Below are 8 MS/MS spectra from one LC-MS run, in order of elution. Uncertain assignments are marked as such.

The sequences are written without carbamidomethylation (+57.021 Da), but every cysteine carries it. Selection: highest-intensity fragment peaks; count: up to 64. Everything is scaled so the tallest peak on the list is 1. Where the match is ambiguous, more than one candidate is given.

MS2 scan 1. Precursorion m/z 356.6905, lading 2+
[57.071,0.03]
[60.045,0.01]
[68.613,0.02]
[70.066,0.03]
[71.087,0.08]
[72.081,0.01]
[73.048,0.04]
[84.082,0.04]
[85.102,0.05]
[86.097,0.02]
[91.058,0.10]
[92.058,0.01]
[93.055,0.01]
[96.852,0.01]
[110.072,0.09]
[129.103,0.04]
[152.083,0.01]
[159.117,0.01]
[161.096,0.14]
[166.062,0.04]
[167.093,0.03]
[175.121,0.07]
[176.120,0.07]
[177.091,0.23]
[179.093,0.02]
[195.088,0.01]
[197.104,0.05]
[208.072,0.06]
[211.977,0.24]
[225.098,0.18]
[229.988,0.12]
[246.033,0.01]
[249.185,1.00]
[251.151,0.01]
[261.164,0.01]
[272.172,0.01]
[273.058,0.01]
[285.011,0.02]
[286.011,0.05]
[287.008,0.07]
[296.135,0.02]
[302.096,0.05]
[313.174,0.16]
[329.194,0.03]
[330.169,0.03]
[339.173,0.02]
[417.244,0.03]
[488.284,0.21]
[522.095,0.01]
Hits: unidentified

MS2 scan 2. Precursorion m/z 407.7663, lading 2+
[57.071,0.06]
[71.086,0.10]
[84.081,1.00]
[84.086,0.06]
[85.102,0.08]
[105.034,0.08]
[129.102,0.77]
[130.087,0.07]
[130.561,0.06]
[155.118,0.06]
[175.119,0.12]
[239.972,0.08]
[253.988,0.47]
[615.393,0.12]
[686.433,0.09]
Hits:
  KAAAAVKR - strong, 90%
Precursor mass error: -0.5 ppm
Share of listed intensity explained: 41%
Peaks accounted for: 175.119 [y1], 615.393 [y6], 686.433 [y7], 84.081 [imm(K-NH3)]

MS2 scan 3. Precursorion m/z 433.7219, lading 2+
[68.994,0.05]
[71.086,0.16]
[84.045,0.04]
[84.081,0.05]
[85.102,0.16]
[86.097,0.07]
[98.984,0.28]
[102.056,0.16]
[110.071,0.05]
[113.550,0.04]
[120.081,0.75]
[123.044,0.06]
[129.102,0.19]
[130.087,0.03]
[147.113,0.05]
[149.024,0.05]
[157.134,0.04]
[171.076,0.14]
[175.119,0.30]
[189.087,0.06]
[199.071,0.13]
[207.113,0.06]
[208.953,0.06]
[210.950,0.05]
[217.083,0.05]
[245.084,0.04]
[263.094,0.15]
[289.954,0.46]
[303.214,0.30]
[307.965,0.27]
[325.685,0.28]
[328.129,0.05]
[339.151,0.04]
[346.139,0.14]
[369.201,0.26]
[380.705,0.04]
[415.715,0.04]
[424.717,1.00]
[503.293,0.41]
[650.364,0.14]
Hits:
  ESFAEKR - strong, 85%
  other - very weak, 15%
Precursor mass error: -0.2 ppm
Share of listed intensity explained: 61%
Peaks accounted for: 175.119 [y1], 303.214 [y2], 503.293 [y4], 650.364 [y5], 325.685 [y5²⁺], 369.201 [y6²⁺], 217.083 [b2], 199.071 [b2-H2O], 346.139 [b3-H2O], 102.056 [a1], 189.087 [a2], 424.717 [prec-H2O²⁺], 84.045 [imm(E-H2O)], 84.081 [imm(K-NH3)], 120.081 [imm(F)]

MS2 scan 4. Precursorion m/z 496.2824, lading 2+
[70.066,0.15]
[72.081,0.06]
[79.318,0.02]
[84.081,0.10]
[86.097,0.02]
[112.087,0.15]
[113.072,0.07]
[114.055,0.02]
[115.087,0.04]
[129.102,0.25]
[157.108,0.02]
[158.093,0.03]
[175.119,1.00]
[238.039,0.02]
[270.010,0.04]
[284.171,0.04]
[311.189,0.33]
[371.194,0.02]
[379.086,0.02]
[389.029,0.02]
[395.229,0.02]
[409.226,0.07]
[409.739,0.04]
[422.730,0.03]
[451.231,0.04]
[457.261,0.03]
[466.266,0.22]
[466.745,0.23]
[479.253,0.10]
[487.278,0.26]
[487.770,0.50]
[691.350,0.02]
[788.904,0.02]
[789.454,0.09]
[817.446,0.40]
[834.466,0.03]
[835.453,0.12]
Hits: no reliable match

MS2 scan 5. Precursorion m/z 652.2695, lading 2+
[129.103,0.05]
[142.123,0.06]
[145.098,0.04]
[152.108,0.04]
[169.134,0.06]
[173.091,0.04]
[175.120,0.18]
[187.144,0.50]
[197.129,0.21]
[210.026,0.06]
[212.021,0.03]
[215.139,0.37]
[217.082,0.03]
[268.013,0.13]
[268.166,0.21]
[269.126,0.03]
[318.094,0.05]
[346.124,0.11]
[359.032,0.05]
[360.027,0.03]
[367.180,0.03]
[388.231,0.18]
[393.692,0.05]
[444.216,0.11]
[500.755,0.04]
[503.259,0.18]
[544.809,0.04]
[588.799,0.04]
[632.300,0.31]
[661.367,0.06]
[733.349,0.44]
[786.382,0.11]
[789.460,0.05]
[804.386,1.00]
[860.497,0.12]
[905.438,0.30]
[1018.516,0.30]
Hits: unknown

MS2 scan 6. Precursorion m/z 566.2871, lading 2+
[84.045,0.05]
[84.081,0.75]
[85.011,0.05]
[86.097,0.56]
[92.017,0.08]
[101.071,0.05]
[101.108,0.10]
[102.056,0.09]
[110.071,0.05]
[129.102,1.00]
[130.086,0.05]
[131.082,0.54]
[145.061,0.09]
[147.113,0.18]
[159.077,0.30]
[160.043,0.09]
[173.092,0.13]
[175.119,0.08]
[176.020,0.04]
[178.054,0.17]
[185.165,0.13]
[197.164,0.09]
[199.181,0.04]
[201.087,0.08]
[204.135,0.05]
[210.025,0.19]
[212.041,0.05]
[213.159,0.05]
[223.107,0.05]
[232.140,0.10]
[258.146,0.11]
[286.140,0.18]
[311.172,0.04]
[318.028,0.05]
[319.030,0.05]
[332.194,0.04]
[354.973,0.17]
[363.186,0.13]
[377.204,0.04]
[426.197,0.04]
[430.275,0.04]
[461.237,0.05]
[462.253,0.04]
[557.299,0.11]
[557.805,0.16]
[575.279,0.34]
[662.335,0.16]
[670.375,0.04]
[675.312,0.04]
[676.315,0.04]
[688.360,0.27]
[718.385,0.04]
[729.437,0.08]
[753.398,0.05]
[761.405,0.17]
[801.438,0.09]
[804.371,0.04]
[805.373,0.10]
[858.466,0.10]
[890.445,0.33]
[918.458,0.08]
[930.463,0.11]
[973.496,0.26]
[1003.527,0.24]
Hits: no confident match
A peptide near this m/z would explain some peaks: KLEVAEVSEK (2+), giving 147.113 [y1], 363.186 [y3], 462.253 [y4], 662.335 [y6], 670.375 [b6], 761.405 [y7], 890.445 [y8], 1003.527 [y9]

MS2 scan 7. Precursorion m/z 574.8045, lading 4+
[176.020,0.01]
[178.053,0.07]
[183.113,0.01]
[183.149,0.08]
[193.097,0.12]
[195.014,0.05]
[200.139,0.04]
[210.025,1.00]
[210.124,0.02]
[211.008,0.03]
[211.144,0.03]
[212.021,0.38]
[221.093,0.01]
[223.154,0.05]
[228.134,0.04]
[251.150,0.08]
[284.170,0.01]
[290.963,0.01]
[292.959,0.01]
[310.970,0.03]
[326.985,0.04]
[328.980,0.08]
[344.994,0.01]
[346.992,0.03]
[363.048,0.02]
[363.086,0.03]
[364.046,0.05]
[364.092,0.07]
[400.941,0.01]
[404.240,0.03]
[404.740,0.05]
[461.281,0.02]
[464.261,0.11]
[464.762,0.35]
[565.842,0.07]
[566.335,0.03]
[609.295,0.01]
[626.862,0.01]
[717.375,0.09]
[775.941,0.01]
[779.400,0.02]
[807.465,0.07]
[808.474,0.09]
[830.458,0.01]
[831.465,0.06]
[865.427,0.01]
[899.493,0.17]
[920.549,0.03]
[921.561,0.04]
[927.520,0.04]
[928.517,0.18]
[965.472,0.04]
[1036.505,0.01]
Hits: unidentified

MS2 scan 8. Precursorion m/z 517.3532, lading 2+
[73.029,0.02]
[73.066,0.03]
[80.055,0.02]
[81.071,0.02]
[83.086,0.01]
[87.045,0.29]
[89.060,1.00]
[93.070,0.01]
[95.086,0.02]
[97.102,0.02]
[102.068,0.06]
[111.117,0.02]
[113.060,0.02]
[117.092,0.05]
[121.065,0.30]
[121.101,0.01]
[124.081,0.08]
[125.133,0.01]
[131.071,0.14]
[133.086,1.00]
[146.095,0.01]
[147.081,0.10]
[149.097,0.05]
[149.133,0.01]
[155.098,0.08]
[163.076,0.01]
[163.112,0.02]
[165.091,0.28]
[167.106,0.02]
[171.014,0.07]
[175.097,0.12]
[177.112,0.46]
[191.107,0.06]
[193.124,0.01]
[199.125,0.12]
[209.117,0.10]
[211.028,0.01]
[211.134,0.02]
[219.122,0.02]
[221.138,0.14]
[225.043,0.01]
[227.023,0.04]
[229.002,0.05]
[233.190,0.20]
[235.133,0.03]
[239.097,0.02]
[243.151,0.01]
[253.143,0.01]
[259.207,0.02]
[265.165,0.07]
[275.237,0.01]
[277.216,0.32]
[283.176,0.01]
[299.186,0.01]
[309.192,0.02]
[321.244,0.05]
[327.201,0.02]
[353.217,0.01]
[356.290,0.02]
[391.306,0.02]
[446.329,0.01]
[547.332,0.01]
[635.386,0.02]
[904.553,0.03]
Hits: unknown

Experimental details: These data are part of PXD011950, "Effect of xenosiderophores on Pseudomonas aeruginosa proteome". Species sampled: Pseudomonas aeruginosa PAO1. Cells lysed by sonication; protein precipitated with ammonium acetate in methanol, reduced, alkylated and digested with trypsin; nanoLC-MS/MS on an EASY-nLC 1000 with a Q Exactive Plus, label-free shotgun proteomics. Digestion protease: trypsin.